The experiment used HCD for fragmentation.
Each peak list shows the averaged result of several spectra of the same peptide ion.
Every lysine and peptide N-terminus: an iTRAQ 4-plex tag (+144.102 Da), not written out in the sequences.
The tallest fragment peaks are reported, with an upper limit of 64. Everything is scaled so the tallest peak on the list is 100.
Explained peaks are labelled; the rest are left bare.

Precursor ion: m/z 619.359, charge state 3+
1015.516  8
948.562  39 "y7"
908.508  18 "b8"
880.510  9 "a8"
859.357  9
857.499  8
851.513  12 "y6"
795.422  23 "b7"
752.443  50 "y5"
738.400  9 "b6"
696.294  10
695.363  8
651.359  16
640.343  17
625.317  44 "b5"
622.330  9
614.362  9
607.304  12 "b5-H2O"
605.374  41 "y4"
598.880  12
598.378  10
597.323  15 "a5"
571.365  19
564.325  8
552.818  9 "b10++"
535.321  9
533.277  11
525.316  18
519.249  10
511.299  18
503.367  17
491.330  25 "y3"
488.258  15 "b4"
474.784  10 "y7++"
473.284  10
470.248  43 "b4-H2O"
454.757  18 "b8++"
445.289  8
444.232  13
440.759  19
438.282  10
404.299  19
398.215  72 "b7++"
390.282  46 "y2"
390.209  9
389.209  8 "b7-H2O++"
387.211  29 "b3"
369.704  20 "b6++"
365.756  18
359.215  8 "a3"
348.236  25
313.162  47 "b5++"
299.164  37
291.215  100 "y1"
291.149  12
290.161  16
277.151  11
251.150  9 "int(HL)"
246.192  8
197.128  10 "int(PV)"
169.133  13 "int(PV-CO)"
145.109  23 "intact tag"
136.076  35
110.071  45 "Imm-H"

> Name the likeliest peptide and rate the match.
GGQTHLGLPVFNTVK
Probability: 99%
Other contenders: none

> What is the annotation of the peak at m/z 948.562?
Peak m/z 948.562 -> y7: the last 7 residues (PVFNTVK), charge 1+.